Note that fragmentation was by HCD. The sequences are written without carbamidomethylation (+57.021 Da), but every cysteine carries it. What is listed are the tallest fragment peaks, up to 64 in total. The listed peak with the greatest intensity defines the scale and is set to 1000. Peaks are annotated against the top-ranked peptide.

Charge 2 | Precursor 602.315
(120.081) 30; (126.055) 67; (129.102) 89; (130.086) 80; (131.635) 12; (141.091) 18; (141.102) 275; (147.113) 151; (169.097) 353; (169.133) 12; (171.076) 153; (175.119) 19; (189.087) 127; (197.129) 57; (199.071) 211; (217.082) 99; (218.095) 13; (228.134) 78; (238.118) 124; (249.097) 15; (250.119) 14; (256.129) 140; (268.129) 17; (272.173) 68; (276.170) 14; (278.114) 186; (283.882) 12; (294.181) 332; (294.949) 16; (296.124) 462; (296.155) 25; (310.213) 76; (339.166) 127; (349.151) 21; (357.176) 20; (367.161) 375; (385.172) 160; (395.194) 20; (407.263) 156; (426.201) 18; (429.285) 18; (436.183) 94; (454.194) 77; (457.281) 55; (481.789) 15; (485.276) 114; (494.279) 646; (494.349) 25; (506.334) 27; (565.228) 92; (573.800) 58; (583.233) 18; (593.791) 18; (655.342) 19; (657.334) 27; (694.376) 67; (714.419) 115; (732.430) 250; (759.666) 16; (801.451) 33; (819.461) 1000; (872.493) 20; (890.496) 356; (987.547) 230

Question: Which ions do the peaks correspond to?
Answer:
- y1 +K, 147.113
- y2 +F, 294.181
- y3 +L, 407.263
- y4 +V, 506.334
- y6 +EP, 732.430
- y7 +S, 819.461
- y8 +A, 890.496
- y9 +P, 987.547
- y9++, 494.279
- b2 +Q(deam)S, 217.082
- b4 +PA, 385.172
- y1-H2O, 129.102
- y1-NH3, 130.086
- y2-H2O, 276.170
- y6-H2O, 714.419
- y7-H2O, 801.451
- y8-H2O, 872.493
- y9-H2O++, 485.276
- b2-H2O, 199.071
- b3-H2O, 296.124
- b4-H2O, 367.161
- b5-H2O, 454.194
- b6-H2O, 583.233
- a2, 189.087
- a4, 357.176
- internal PA-CO, 141.102
- internal PA, 169.097
- internal PV-CO, 169.133
- internal PV, 197.129
- internal SPA-H2O, 238.118
- internal SPA, 256.129
- internal PVL, 310.213
- internal PVLF, 457.281
- immonium F, 120.081

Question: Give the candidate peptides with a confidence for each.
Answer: Q(deam)SPASEPVLFK, firm